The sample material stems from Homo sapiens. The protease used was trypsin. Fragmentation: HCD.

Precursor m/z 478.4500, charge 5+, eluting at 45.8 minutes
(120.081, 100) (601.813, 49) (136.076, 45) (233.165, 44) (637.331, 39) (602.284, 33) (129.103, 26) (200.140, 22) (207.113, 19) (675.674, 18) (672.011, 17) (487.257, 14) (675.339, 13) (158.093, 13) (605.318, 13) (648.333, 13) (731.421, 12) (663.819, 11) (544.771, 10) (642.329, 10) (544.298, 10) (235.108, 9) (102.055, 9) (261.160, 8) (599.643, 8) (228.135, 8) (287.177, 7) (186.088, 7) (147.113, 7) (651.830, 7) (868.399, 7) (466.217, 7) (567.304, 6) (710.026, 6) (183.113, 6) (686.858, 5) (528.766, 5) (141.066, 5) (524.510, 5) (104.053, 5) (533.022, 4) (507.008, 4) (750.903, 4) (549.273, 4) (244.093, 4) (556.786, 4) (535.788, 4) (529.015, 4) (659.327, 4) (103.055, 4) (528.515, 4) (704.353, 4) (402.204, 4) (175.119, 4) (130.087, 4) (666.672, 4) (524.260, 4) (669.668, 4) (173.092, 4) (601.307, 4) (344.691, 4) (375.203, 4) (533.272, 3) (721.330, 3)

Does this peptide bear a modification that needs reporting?
Yes. Modification(s): carbamidomethylation on C17.

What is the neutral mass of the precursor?
2387.214 Da, which is the difference m/z − 1.00728 multiplied by 5.

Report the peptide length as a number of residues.
19 residues long.

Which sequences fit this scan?
FLNAENAQKFKTKFEEC(cam)RK
Conf.: high, 99%

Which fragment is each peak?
{"147.11": "y(1)", "721.33": "y(5)", "868.40": "y(6)", "549.27": "y(8)++", "686.86": "y(10)++", "750.90": "y(11)++", "567.30": "y(13)+++", "605.32": "y(14)+++", "648.33": "y(15)+++", "672.01": "y(16)+++", "710.03": "y(17)+++", "261.16": "b(2)", "375.20": "b(3)", "129.10": "y(1)-H2O", "130.09": "y(1)-NH3", "233.17": "a(2)", "102.06": "E immonium", "120.08": "F immonium"}

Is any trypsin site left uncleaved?
Number missed: 4, directly after K9, K11, K13 and R18.

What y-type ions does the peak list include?
y1, y5, y6, y8, y10, y11, y13, y14, y15, y16 and y17.

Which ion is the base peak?
At m/z 120.081: F immonium, corresponding to the immonium ion of phenylalanine.

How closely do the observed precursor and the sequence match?
The deviation from the calculated m/z of 478.4484 is +3.4 ppm.